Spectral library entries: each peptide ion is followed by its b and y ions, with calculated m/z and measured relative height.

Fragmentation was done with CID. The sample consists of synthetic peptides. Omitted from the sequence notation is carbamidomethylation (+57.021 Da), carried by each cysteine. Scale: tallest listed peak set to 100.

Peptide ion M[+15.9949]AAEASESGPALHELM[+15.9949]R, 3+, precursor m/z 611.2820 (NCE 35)
    219.0798 (12) [b2]
    290.1169 (8) [b3]
    419.1595 (8) [b4]
    435.2384 (1) [y3]
    490.1966 (5) [b5]
    491.7606 (5) [y8++]
    520.2713 (10) [y9++]
    564.2810 (19) [y4]
    577.2286 (2) [b6]
    628.3086 (8) [y11++]
    671.8246 (26) [y12++]
    701.3399 (4) [y5]
    706.2712 (1) [b7]
    707.3432 (62) [y13++]
    771.8645 (87) [y14++]
    793.3033 (2) [b8]
    807.3831 (100) [y15++]
    814.4240 (1) [y6]
    842.9016 (15) [y16++]

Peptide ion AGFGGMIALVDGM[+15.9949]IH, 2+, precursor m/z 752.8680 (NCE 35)
    269.1608 (1) [y2]
    390.1772 (1) [b5]
    416.1962 (4) [y3]
    473.2177 (10) [y4]
    521.2177 (13) [b6]
    558.2830 (5) [y10++]
    586.7938 (2) [y11++]
    588.2446 (100) [y5]
    615.3045 (2) [y12++]
    634.3018 (29) [b7]
    687.3130 (82) [y6]
    688.8387 (24) [y13++]
    705.3389 (29) [b8]
    717.3494 (5) [y14++]
    800.3971 (61) [y7]
    818.4229 (36) [b9]
    871.4342 (85) [y8]
    917.4913 (55) [b10]
    984.5182 (37) [y9]
    1032.5183 (5) [b11]
    1089.5398 (3) [b12]
    1115.5587 (5) [y10]
    1172.5802 (5) [y11]
    1229.6017 (3) [y12]
    1236.5752 (2) [b13]
    1349.6592 (5) [b14]

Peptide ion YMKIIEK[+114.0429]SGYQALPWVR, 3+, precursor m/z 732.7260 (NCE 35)
    279.1634 (3) [y4++]
    295.1111 (2) [b2]
    389.7120 (2) [b6++]
    423.2061 (5) [b3]
    435.2532 (2) [y7++]
    460.2667 (3) [y3]
    510.7810 (2) [b7++]
    516.7849 (3) [y8++]
    536.2901 (12) [b4]
    545.2957 (1) [y9++]
    554.2970 (3) [b8++]
    557.3195 (100) [y4]
    582.8077 (2) [b9++]
    649.3742 (18) [b5]
    664.3394 (15) [b10++]
    670.4035 (30) [y5]
    709.8806 (11) [y11++]
    741.4406 (37) [y6]
    763.8872 (39) [b12++]
    774.4019 (4) [y12++]
    778.4167 (14) [b6]
    830.9439 (15) [y13++]
    869.4992 (24) [y7]
    887.4860 (7) [y14++]
    951.5334 (4) [y15++]
    961.9953 (2) [b15++]
    1011.5295 (7) [b16++]
    1017.0536 (1) [y16++]
    1020.5547 (6) [b7]
    1032.5625 (5) [y8]
    1089.5840 (5) [y9]
    1107.5867 (3) [b8]
    1164.6082 (3) [b9]
    1176.6160 (2) [y10]
    1327.6715 (2) [b10]

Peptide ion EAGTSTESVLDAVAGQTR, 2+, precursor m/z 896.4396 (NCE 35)
    276.1666 (5) [y2]
    404.2252 (5) [y3]
    461.2467 (57) [y4]
    532.2838 (100) [y5]
    631.3522 (33) [y6]
    702.3893 (38) [y7]
    796.3997 (10) [y16++]
    817.4163 (71) [y8]
    862.3788 (14) [b9]
    930.5003 (90) [y9]
    975.4630 (14) [b10]
    1029.5687 (19) [y10]
    1090.4899 (10) [b11]
    1116.6007 (43) [y11]
    1161.5270 (10) [b12]
    1245.6433 (14) [y12]
    1260.5955 (29) [b13]
    1331.6326 (24) [b14]
    1346.6910 (14) [y13]
    1433.7230 (14) [y14]
    1516.7125 (10) [b16]

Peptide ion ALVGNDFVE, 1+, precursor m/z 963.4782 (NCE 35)
    341.2183 (1) [b4]
    455.2613 (4) [b5]
    509.2242 (1) [y4]
    570.2882 (15) [b6]
    623.2672 (4) [y5]
    680.2886 (22) [y6]
    717.3566 (38) [b7]
    779.3570 (52) [y7]
    816.4250 (100) [b8]
    892.4411 (1) [y8]

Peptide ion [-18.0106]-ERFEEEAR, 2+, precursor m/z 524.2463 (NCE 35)
    175.1190 (19) [y1]
    246.1561 (67) [y2]
    252.6243 (1) [y4++]
    268.1404 (34) [b2]
    337.1506 (1) [b5++]
    375.1987 (47) [y3]
    390.6798 (4) [y6++]
    401.6719 (1) [b6++]
    415.2088 (7) [b3]
    437.1905 (1) [b7++]
    468.7303 (3) [y7++]
    504.2412 (56) [y4]
    544.2514 (31) [b4]
    633.2839 (24) [y5]
    673.2940 (50) [b5]
    780.3522 (66) [y6]
    802.3366 (100) [b6]
    873.3737 (38) [b7]

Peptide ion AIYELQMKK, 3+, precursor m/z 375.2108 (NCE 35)
    185.1284 (7) [b2]
    388.7204 (1) [y6++]
    470.2520 (100) [y7++]
    526.7941 (1) [y8++]

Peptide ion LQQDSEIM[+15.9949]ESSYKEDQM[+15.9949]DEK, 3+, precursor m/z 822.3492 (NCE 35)
    242.1499 (3) [b2]
    276.1554 (2) [y2]
    370.2085 (2) [b3]
    485.2354 (2) [b4]
    644.7717 (2) [y10++]
    666.2763 (3) [y5]
    688.2877 (1) [y11++]
    752.8090 (3) [y12++]
    781.3033 (2) [y6]
    826.3267 (1) [y13++]
    882.8688 (9) [y14++]
    900.3856 (2) [b15++]
    910.3458 (1) [y7]
    947.3901 (6) [y15++]
    990.9061 (19) [y16++]
    1048.4196 (37) [y17++]
    1095.4460 (5) [b18++]
    1112.4489 (100) [y18++]
    1159.9674 (1) [b19++]
    1177.5042 (1) [b10]

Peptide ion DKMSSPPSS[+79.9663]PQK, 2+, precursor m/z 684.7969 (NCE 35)
    244.1292 (4) [b2]
    372.2242 (9) [y3]
    375.1697 (7) [b3]
    462.2017 (6) [b4]
    539.2225 (1) [y4]
    549.2337 (21) [b5]
    611.7441 (2) [b11++]
    626.2545 (3) [y5]
    627.2834 (100) [y11++]
    646.2865 (4) [b6]
    723.3073 (7) [y6]
    820.3600 (49) [y7]
    830.3713 (2) [b8]
    907.3921 (7) [y8]
    994.4241 (12) [y9]
    997.3696 (1) [b9]
    1125.4646 (11) [y10]
    1222.4810 (2) [b11]

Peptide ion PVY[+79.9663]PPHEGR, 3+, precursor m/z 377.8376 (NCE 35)
    175.1190 (1) [y1]
    197.1284 (9) [b2]
    232.1404 (9) [y2]
    249.6246 (5) [y4++]
    298.1510 (8) [y5++]
    346.6774 (37) [y6++]
    361.1830 (29) [y3]
    386.1649 (6) [b6++]
    440.1581 (7) [b3]
    450.6862 (6) [b7++]
    468.1922 (100) [y7++]
    498.2419 (11) [y4]
    517.7264 (24) [y8++]
    537.2109 (6) [b4]
    595.2947 (11) [y5]
    634.2637 (4) [b5]
    692.3475 (20) [y6]